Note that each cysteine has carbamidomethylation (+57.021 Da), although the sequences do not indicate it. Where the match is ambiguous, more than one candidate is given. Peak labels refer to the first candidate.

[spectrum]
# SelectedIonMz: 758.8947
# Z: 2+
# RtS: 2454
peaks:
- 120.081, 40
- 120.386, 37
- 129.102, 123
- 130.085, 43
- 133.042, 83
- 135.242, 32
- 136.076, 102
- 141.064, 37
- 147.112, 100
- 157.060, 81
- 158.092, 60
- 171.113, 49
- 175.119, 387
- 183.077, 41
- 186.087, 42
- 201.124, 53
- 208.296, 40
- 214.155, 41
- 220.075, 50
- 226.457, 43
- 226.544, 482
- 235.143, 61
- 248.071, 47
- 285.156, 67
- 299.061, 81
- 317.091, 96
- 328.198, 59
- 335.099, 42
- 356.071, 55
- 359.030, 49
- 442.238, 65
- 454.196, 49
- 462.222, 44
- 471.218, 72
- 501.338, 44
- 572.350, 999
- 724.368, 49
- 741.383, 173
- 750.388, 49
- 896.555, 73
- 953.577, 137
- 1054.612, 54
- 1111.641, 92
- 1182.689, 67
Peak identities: 147.112 is y1 +K, 501.338 is y5, 896.555 is y9, 953.577 is y10 +G, 1054.612 is y11 +T, 1111.641 is y12 +G, 1182.689 is y13 +A, 248.071 is b2 +CS, 335.099 is b3 +S, 129.102 is y1-H2O, 130.085 is y1-NH3, 317.091 is b3-H2O, 133.042 is a1, 220.075 is a2, 750.388 is prec-NH3++
Assignment: CSSAGTGPAQVAVAIK (prob. 99%)
Elemental formula: C63H109N19O22S | Theoretical neutral mass: 1515.7715 Da | Error: +2.2 ppm | Matched intensity: 25% | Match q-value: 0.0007 | Neutral mass: 1515.775 Da | Residues whose order the peaks leave open: C1-S2, P8-V11, A12-I15

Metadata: The sample: material: tomb wall material. Enzyme used for proteolysis: trypsin. The spectra were recorded on Orbitrap Exploris 480.